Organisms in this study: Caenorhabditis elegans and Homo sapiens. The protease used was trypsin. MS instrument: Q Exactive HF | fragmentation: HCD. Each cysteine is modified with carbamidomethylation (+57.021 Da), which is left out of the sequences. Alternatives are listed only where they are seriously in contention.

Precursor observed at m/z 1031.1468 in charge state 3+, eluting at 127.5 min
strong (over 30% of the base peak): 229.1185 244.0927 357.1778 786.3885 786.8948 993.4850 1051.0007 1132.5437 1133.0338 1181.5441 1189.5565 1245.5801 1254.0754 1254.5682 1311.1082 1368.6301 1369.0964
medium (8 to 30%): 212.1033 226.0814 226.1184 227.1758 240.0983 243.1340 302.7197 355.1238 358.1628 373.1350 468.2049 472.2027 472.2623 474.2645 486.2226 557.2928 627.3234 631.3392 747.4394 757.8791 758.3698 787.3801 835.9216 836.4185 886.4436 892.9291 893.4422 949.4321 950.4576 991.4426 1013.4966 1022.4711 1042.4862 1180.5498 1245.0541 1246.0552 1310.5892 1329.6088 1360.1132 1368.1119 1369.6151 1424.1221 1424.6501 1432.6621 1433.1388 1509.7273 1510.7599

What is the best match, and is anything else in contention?
- VEQDLENYDSNNVGGGFGGPRPWEAIDR | near certain, 99%

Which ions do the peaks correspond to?
m/z 212.1033: internal-GGP
m/z 229.1185: b2
m/z 243.1340: internal-LE
m/z 244.0927: internal-QD
m/z 355.1238: internal-EQD-H2O
m/z 357.1778: b3
m/z 358.1628: internal-DLE
m/z 373.1350: internal-EQD
m/z 472.2027: b4
m/z 474.2645: y4
m/z 486.2226: internal-EQDL
m/z 627.3234: y11 2+
m/z 757.8791: y14 2+
m/z 786.3885: y15 2+
m/z 786.8948: y15 2+ 13C
m/z 835.9216: y16 2+
m/z 836.4185: y16 2+ 13C
m/z 886.4436: y7
m/z 892.9291: y17 2+
m/z 991.4426: b8
m/z 993.4850: y19 2+
m/z 1042.4862: y20-NH3 2+
m/z 1051.0007: y20 2+
m/z 1132.5437: y21 2+
m/z 1180.5498: y22-H2O 2+
m/z 1189.5565: y22 2+
m/z 1245.0541: b23 2+
m/z 1245.5801: y23-NH3 2+
m/z 1254.0754: y23 2+
m/z 1254.5682: y23 2+ 13C
m/z 1310.5892: y24 2+
m/z 1368.1119: y25 2+

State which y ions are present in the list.
y4, y7, y11, y14, y15, y16, y17, y19, y20, y21, y22, y23, y24 and y25.

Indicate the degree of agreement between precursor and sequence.
Theoretical m/z 1031.1429; mass error +3.8 ppm.